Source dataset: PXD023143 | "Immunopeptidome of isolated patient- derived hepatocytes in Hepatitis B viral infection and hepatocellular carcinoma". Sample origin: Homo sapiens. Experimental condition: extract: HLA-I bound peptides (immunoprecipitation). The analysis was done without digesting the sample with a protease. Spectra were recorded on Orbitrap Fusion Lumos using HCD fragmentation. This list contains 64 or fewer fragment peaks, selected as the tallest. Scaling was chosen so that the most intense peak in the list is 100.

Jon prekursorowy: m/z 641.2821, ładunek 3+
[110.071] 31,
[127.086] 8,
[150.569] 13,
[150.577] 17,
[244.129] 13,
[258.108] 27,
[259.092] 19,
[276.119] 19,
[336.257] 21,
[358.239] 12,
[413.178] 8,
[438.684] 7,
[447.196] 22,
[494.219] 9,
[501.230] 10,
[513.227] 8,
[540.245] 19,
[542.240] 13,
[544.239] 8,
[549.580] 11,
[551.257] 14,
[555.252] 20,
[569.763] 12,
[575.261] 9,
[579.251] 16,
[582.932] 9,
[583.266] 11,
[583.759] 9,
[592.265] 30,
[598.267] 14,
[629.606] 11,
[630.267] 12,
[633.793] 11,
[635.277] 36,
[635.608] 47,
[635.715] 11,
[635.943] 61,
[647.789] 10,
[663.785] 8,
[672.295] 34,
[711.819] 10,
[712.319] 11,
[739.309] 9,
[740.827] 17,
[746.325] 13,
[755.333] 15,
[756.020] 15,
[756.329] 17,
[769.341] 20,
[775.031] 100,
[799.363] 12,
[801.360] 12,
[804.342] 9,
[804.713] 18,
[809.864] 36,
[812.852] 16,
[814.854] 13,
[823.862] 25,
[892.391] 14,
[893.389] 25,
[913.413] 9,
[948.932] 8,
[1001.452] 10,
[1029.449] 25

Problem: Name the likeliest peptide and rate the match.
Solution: (-17.03)-QSVSGHGQAGHHQQSHQE (prob. 99%)

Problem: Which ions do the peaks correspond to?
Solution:
110.071 → Imm-H
244.129 → internal-VSG
258.108 → y2-H2O
259.092 → y2-NH3
276.119 → y2
413.178 → y3
438.684 → y7-NH3++
447.196 → y7++
542.240 → y15+++
544.239 → y9++
551.257 → a6
575.261 → y16+++
579.251 → b6
583.759 → b12++
635.277 → parent-H2O+++
635.608 → parent-NH3+++
635.943 → parent-NH3+++ isotope
647.789 → b13++
663.785 → y12-NH3++
672.295 → y12++
711.819 → b14++
712.319 → b14++ isotope
739.309 → y6-NH3
740.827 → y13++
746.325 → b8-H2O
755.333 → b15++
756.329 → y6
769.341 → y14++
804.342 → y15-NH3++
812.852 → y15++
814.854 → b16-H2O++
823.862 → b16++
892.391 → b10
893.389 → y7
1001.452 → a11
1029.449 → b11